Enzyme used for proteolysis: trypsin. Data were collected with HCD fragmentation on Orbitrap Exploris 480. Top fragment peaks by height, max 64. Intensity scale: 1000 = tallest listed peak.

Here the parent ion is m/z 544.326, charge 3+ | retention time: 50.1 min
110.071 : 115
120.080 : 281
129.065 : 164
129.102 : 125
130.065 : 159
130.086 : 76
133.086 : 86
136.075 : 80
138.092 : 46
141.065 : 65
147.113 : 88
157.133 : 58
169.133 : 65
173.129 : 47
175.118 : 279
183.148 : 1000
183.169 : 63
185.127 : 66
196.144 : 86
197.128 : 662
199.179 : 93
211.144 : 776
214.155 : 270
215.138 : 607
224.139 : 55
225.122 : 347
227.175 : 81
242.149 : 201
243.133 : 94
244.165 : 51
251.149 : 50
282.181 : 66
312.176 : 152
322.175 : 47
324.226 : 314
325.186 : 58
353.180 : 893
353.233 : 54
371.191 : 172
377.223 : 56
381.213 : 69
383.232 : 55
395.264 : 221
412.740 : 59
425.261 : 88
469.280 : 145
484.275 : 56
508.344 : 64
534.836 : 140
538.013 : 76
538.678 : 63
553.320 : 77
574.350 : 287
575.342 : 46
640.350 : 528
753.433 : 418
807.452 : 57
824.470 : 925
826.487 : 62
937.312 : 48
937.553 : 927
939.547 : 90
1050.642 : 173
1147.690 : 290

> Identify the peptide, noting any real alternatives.
1. ELQIPIIALSQLHR (99%)

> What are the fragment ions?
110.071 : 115 imm. H
120.080 : 281 unassigned
129.065 : 164 unassigned
129.102 : 125 unassigned
130.065 : 159 unassigned
130.086 : 76 unassigned
133.086 : 86 unassigned
136.075 : 80 unassigned
138.092 : 46 unassigned
141.065 : 65 unassigned
147.113 : 88 unassigned
157.133 : 58 int(IA-CO)
169.133 : 65 unassigned
173.129 : 47 unassigned
175.118 : 279 y1
183.148 : 1000 int(IP-CO)
183.169 : 63 unassigned
185.127 : 66 int(IA)
196.144 : 86 unassigned
197.128 : 662 unassigned
199.179 : 93 int(II-CO)
211.144 : 776 int(IP)
214.155 : 270 int(LQ-CO)
215.138 : 607 a2
224.139 : 55 unassigned
225.122 : 347 b2-H2O
227.175 : 81 int(II)
242.149 : 201 int(LQ)
243.133 : 94 b2
244.165 : 51 unassigned
251.149 : 50 int(LH)
282.181 : 66 unassigned
312.176 : 152 y2
322.175 : 47 unassigned
324.226 : 314 int(IPI)
325.186 : 58 unassigned
353.180 : 893 b3-H2O
353.233 : 54 unassigned
371.191 : 172 b3
377.223 : 56 y6(2+)
381.213 : 69 unassigned
383.232 : 55 unassigned
395.264 : 221 int(PIIA)
412.740 : 59 y7(2+)
425.261 : 88 y3
469.280 : 145 y8(2+)
484.275 : 56 b4
508.344 : 64 int(PIIAL)
534.836 : 140 unassigned
538.013 : 76 unassigned
538.678 : 63 unassigned
553.320 : 77 y4
574.350 : 287 y10(2+)
575.342 : 46 unassigned
640.350 : 528 y5
753.433 : 418 y6
807.452 : 57 unassigned
824.470 : 925 y7
826.487 : 62 unassigned
937.312 : 48 unassigned
937.553 : 927 y8
939.547 : 90 unassigned
1050.642 : 173 y9
1147.690 : 290 y10

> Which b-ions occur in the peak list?
b2, b3 and b4.

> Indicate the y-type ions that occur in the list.
y1, y2, y3, y4, y5, y6, y7, y8, y9 and y10.

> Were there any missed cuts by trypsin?
No, none.